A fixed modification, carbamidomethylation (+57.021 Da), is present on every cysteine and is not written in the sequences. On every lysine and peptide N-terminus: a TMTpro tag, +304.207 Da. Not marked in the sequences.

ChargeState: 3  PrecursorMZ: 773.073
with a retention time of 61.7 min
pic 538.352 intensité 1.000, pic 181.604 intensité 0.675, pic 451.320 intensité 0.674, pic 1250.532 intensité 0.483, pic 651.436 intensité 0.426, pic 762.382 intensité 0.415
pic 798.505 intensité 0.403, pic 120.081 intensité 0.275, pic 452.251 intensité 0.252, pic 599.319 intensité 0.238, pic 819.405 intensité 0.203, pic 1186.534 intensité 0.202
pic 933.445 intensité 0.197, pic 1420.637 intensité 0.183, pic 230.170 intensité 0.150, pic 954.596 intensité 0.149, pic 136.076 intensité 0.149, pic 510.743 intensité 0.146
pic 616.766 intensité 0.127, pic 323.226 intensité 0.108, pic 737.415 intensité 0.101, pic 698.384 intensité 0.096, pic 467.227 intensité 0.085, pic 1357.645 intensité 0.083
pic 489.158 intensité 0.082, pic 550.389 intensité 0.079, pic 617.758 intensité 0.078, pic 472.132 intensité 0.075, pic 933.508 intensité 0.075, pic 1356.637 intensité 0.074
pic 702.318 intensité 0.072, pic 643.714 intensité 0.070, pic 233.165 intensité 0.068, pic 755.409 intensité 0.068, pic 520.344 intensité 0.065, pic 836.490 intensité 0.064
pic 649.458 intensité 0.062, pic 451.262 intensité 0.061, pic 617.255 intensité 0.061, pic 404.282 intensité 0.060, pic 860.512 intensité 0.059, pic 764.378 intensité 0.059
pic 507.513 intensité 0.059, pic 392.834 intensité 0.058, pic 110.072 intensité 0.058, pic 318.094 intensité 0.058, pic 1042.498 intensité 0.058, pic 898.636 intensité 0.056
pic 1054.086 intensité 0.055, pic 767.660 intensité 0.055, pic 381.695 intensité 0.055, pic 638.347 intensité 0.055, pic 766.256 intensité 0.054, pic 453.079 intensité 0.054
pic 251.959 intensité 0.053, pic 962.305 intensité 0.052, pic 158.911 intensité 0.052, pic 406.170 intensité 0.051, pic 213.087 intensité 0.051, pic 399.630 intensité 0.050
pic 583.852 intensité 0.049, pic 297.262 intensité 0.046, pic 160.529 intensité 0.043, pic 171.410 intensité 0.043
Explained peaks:
y1 +K 451.32
y2 +S 538.35
y3 +L 651.44
y4 +F 798.51
y6 +GV 954.60
b1 +M[Oxidation] 452.25
b2 +F 599.32
b3 +Y 762.38
b4 +G 819.41
b5 +N 933.45
b8 +SDD 1250.53
b10 +IG 1420.64
y2-H2O 520.34
b3-CH4SO 698.38
b4-CH4SO 755.41
b8-CH4SO 1186.53
b10-CH4SO 1356.64
internal SDD 318.09
Imm-F 120.08
Imm-Y 136.08
b10-CH4SO+i 1357.65
ID: M[Oxidation]FYGNSDDIGVFLSK 0.99
Modified residues: oxidation on M1; Theoretical neutral mass: 2316.1957 Da; Backbone bonds with an ion: 12 of 14; From protein: Recombining binding protein suppressor of hairless (Rbpj, P31266); Residues: 171-185; Observed mass: 2316.197 Da; Order not shown by the fragments: S6-D8

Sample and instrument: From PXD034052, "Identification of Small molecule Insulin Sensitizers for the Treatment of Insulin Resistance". Sample species: Mus musculus. Proteins were subjected to digestion with trypsin. Fragmentation by HCD; spectra measured on Orbitrap Eclipse.